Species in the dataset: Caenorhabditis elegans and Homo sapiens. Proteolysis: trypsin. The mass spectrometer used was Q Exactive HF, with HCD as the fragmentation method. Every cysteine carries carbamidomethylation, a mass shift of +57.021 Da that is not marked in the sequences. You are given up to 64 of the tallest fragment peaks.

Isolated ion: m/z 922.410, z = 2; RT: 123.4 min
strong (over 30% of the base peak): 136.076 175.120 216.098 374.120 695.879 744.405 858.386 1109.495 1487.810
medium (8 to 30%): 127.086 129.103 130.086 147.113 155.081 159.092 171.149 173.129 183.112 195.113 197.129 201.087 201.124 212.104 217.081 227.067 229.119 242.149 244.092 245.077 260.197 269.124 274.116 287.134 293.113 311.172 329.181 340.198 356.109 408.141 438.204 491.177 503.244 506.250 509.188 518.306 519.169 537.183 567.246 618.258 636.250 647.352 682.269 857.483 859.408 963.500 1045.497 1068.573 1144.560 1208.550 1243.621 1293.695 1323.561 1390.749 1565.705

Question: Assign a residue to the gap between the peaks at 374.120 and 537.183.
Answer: A gap of 163.063 fits tyrosine (Y), residue mass 163.063.

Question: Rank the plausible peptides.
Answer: EDEYVVWGAIDEGM(+15.99)SK
Confidence: 0.99
Runners-up: none close

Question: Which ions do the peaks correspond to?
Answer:
136.076  Y immonium
374.120  b3
1109.495  y10
245.077  b2
147.113  y1
1208.550  y11
1045.497  y10-64
129.103  y1-18
356.109  b3-18
227.067  b2-18
1144.560  y11-64
438.204  y4
537.183  b4
636.250  b5
519.169  b4-18
682.269  y6
217.081  a2
567.246  y5
242.149  internal GAI
130.086  y1-17
159.092  W immonium
509.188  a4
503.244  y5-64
408.141  internal DEY
Further peaks fit a co-eluting peptide: ASGAAPPPAGPNPLEPVFR (2+, m/z 922.99): y1 175.120, b3 216.098, b4 287.134, y4 518.306, y5 647.352, y7 857.483, y12 1293.695, y13 1390.749, y14 1487.810